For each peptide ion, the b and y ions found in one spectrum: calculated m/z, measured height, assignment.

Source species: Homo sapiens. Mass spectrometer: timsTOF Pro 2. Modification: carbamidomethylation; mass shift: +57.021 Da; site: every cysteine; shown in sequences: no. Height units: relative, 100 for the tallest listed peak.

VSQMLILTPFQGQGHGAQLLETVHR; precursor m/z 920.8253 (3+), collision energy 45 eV
315.166[41] [b3+]
411.246[40] [y3+]
446.207[53] [b4+]
512.294[36] [y4+]
559.291[77] [b5+]
562.315[49] [y10++]
641.337[12] [y5+]
672.375[42] [b6+]
751.895[47] [y14++]
754.421[37] [y6+]
785.459[62] [b7+]
867.505[28] [y7+]
886.507[26] [b8+]
937.985[79] [y17++]
983.559[33] [b9+]
988.508[69] [y18++]
995.563[57] [y8+]
1045.051[96] [y19++]
1066.600[13] [y9+]
1101.593[100] [y20++]
1123.622[23] [y10+]
1130.628[42] [b10+]
1158.135[41] [y21++]
1223.655[62] [y22++]
1225.149[28] [b23++]
1287.684[23] [y23++]
1317.702[26] [y12+]
1331.200[7] [y24++]
1502.782[29] [y14+]

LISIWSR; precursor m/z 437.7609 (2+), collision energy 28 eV
227.175[25] [b2+]
448.230[30] [y3+]
561.314[46] [y4+]
648.346[100] [y5+]
761.430[41] [y6+]

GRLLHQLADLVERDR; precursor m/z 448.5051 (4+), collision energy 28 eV
290.146[27] [y2+]
327.214[20] [b3+]
337.683[23] [y5++]
353.211[42] [b6++]
394.225[26] [y6++]
440.298[33] [b4+]
446.247[20] [y3+]
451.738[30] [y7++]
487.257[34] [y8++]
502.785[23] [b9++]
543.799[100] [y9++]
577.357[57] [b5+]
607.828[17] [y10++]
674.358[11] [y5+]
705.415[22] [b6+]
973.506[14] [y8+]
1004.564[7] [b9+]

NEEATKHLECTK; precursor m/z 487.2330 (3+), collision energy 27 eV
373.135[43] [b3+]
394.192[62] [y6++]
508.763[44] [y8++]
537.234[32] [y4+]
544.282[66] [y9++]
608.803[78] [y10++]
650.318[32] [y5+]
673.315[81] [b6+]
673.324[100] [y11++]
787.377[7] [y6+]
915.472[40] [y7+]
1016.519[42] [y8+]

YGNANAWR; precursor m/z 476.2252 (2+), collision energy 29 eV
335.135[67] [b3+]
361.198[29] [y2+]
432.235[25] [y3+]
546.278[53] [y4+]
591.252[15] [b6+]
617.315[56] [y5+]
731.358[61] [y6+]
788.380[100] [y7+]

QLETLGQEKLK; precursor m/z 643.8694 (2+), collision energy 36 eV
242.150[88] [b2+]
388.292[100] [y3+]
517.334[52] [y4+]
702.414[100] [y6+]
770.404[54] [b7+]
815.499[62] [y7+]
916.546[53] [y8+]
1045.589[97] [y9+]
1158.673[69] [y10+]